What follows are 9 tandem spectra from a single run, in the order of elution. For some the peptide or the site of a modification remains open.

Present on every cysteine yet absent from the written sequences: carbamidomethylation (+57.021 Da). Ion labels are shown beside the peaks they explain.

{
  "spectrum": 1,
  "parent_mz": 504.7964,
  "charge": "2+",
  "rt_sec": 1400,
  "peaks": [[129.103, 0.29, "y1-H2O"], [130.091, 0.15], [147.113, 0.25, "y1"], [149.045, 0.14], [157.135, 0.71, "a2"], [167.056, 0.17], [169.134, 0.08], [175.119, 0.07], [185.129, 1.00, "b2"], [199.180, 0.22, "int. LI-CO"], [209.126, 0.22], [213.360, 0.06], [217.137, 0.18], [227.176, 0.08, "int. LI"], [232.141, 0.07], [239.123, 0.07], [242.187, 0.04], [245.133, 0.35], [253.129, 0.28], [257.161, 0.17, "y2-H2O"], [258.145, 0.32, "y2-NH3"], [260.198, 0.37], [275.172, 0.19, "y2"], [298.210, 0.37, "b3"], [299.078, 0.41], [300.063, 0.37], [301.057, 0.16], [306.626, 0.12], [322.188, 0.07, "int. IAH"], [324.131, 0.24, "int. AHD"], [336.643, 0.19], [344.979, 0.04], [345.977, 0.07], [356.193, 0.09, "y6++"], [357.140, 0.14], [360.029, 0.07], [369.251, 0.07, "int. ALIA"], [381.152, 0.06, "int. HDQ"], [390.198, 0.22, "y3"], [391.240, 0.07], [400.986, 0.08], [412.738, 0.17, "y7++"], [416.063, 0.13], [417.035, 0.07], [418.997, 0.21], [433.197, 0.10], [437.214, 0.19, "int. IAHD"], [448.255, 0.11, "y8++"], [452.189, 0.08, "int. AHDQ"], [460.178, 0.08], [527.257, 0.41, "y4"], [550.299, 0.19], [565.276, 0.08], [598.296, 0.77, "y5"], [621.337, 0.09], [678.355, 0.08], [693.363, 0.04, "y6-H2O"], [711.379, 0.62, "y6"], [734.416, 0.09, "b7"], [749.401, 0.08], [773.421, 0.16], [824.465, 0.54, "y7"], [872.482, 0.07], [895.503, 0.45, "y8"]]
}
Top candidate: IALIAHDQK
Posterior probability: 0.99
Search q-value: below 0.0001

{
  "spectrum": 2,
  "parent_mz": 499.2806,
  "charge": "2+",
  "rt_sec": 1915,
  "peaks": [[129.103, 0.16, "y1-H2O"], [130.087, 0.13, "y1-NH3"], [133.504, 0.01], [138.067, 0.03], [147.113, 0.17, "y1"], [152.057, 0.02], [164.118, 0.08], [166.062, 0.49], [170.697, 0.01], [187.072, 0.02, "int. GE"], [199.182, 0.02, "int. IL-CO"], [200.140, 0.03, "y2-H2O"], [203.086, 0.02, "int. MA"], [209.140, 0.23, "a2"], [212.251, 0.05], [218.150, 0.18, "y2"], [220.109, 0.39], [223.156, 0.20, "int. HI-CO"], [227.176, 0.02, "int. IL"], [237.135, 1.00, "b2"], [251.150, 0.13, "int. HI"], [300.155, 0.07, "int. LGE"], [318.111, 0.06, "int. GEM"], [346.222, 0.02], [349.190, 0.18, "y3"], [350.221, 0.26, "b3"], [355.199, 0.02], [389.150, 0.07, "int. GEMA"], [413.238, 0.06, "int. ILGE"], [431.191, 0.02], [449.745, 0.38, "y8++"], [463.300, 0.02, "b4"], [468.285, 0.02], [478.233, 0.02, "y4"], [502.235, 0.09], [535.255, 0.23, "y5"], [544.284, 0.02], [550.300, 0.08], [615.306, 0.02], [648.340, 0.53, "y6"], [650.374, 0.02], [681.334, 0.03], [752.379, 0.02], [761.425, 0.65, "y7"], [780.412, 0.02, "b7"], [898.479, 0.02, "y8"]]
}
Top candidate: VHILGEMAK
Posterior probability: 0.99
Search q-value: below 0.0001

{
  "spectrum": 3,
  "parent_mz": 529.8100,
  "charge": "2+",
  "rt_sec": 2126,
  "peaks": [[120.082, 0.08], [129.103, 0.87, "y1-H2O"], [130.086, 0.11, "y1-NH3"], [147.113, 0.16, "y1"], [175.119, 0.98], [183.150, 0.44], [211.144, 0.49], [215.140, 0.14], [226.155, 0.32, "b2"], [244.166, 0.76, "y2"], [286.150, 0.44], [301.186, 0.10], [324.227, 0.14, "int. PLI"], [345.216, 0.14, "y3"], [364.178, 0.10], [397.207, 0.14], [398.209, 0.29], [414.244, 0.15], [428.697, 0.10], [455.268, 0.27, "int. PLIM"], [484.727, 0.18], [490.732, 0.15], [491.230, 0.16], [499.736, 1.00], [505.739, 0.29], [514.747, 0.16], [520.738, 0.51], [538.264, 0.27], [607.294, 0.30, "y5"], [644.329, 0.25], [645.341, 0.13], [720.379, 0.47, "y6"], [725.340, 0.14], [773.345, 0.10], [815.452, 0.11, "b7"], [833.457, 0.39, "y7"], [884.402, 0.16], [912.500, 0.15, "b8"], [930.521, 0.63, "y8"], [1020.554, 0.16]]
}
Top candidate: KPLIMMTPK
Posterior probability: 0.99
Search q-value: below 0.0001

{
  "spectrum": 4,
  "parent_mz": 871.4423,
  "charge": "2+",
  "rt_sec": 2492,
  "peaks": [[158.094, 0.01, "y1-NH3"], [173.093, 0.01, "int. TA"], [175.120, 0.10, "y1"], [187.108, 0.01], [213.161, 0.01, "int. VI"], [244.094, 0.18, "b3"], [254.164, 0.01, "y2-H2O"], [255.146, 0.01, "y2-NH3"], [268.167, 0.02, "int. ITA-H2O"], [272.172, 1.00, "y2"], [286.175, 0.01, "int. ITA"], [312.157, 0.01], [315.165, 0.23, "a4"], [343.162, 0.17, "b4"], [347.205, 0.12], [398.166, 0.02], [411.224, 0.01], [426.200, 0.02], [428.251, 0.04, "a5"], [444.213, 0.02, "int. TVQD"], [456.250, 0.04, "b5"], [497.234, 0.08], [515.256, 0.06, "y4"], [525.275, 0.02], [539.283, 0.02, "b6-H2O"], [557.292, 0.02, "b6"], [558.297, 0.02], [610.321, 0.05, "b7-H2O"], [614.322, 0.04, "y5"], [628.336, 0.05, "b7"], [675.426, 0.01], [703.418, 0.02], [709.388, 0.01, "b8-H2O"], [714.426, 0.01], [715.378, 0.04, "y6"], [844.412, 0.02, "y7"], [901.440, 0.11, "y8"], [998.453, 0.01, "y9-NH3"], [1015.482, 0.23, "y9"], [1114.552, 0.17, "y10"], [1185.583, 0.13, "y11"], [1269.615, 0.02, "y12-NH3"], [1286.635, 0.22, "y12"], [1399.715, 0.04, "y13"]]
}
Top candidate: AGDVITAVNGETVQDPR
Posterior probability: 0.99
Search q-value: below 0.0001

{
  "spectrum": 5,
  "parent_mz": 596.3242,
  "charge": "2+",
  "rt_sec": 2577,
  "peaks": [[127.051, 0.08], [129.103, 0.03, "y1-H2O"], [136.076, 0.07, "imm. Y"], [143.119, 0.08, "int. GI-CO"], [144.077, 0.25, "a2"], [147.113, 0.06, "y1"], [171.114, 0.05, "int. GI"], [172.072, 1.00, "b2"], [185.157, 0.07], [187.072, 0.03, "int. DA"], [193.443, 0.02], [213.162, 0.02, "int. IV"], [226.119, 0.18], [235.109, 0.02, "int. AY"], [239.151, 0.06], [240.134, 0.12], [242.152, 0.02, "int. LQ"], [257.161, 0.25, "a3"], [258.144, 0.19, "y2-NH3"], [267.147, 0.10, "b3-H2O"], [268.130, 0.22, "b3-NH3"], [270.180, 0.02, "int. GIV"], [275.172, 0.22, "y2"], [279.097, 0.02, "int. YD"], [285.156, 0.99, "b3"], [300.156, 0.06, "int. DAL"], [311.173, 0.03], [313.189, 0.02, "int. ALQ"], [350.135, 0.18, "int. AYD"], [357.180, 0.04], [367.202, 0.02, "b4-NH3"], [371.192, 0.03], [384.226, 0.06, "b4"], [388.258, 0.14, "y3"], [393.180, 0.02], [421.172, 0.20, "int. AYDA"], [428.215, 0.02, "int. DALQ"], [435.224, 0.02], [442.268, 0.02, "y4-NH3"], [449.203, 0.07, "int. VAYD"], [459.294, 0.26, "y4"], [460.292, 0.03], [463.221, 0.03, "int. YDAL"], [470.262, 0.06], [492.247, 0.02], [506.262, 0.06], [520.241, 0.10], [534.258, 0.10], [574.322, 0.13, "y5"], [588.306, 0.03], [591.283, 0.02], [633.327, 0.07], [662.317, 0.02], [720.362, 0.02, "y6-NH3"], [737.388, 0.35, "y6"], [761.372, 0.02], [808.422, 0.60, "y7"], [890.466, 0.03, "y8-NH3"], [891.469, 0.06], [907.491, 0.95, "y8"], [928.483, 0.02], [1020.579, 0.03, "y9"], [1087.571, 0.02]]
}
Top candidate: NGIVAYDALQK
Posterior probability: 0.99
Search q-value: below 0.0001

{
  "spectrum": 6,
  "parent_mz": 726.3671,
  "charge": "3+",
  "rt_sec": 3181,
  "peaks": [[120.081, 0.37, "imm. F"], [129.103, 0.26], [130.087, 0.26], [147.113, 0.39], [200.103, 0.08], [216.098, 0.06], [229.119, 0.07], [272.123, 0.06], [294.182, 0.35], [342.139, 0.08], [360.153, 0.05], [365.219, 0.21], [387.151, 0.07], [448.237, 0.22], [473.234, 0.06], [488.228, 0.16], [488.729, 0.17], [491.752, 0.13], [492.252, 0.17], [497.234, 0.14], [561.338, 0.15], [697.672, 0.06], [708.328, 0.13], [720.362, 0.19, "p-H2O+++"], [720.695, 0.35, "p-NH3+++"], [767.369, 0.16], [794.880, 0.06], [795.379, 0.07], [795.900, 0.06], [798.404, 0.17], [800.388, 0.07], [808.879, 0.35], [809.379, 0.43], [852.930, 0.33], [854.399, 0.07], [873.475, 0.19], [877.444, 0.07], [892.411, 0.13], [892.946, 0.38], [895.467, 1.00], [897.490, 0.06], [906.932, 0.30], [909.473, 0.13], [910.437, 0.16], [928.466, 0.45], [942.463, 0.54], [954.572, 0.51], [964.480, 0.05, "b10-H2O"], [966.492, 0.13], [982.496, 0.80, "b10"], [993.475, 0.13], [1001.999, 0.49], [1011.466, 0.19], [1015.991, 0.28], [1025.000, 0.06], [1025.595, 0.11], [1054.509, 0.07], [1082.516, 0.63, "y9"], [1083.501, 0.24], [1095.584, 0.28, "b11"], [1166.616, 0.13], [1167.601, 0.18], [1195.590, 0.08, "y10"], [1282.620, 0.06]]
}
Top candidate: TLDPELAGANITFAQTFDPR
Posterior probability: 0.60

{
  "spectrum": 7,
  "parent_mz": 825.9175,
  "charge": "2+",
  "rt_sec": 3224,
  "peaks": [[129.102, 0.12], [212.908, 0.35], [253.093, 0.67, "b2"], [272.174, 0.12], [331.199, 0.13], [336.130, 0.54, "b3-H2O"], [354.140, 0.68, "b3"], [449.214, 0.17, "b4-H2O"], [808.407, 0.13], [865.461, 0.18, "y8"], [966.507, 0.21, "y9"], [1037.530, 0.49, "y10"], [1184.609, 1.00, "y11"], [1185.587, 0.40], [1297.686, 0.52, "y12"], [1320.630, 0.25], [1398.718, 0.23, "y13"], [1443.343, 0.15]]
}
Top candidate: DHTIFATVNGSVSFR
Posterior probability: 0.90
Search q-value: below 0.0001

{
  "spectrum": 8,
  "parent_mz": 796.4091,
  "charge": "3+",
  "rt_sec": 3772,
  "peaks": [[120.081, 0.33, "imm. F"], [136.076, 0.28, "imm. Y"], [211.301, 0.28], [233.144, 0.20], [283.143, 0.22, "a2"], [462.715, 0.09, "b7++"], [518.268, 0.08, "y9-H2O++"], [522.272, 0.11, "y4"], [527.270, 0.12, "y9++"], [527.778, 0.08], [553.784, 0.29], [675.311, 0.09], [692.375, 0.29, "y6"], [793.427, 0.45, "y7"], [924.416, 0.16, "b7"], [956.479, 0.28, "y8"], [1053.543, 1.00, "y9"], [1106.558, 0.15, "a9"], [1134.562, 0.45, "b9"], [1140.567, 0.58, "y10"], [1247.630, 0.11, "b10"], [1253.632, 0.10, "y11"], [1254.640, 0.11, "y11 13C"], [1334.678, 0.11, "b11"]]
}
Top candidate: FYDLNRDPIISPYTGISYPR
Posterior probability: 0.90
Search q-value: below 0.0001

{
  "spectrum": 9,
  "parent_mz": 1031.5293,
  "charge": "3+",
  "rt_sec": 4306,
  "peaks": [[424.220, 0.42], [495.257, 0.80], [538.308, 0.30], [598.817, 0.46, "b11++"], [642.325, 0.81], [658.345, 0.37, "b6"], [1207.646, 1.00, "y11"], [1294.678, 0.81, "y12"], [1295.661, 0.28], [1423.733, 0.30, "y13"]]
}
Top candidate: VSEDKVPAQLEMASAIESPAFQSAFNVVK
Posterior probability: 0.60

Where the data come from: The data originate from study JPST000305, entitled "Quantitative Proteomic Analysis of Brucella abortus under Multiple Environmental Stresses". Species sampled: Brucella abortus. Cells were washed, sonicated in lysis buffer, then proteins were reduced, alkylated and trypsin-digested in solution. Nano-LC C18, 195 min gradient, Q Exactive HF, data-dependent top-15 HCD, label-free quantification with Proteome Discoverer/SEQUEST. The proteins had been digested by trypsin.